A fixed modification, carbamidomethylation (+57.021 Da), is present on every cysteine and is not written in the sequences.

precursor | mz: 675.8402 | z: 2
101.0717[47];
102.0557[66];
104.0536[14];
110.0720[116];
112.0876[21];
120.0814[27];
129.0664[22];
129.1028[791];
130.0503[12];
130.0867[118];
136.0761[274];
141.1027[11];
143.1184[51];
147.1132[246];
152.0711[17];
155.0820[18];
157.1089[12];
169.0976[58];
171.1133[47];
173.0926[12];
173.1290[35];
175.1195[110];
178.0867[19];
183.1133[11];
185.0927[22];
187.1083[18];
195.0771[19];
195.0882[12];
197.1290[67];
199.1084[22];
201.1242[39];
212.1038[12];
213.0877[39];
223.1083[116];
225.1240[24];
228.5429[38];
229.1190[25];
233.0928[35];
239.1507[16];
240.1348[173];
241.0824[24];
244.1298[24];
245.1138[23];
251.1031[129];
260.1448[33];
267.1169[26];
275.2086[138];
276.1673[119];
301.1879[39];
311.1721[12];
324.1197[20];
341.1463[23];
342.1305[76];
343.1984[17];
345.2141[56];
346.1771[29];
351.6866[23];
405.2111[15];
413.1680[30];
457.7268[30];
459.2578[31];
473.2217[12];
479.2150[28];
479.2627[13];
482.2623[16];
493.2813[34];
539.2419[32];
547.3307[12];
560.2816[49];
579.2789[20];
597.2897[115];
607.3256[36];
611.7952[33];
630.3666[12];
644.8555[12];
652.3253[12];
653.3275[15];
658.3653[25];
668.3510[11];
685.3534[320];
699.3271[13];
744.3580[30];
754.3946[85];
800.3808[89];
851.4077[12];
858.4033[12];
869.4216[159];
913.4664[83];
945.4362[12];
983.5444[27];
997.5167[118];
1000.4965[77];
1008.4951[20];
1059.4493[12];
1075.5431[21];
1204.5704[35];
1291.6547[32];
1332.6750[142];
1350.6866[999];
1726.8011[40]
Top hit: (pyro)-QLEKDFNSMKK, probability 0.99
Modified residues: cyclisation to pyroglutamate on the N-terminus | Chemical formula: C59H95N15O19S | Precursor mass error: +0.7 ppm | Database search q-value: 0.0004 | Protein match: Large ribosomal subunit protein uL3 (Rpl3, P27659) | Protein's organism: Mus musculus | Measured neutral mass: 1349.666 Da
Fragment annotation: 129.10: y1-H2O+ | 147.11: y1+ | 869.42: y7+ | 275.21: y2+ | 997.52: y8+ | 130.09: y1-NH3+ | 597.29: b5+ | 754.39: y6+ | 197.13: a2+ | 102.06: immonium E | 101.07: immonium Q | 607.33: y5+ | 1204.57: b10+ | 493.28: y4+ | 744.36: b6+ | 120.08: immonium F | 225.12: b2+ | 579.28: b5-H2O+ | 482.26: b4+ | 104.05: immonium M | 1059.45: b9-NH3+ | 945.44: b8+ | 858.40: b7+ | 473.22: b8++ | 851.41: y7-H2O+

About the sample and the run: The analysed material came from Mus musculus. Protein cleavage by trypsin. The data come from Q Exactive HF. Fragment peaks have been charge-reduced to 1+ wherever their charge could be determined.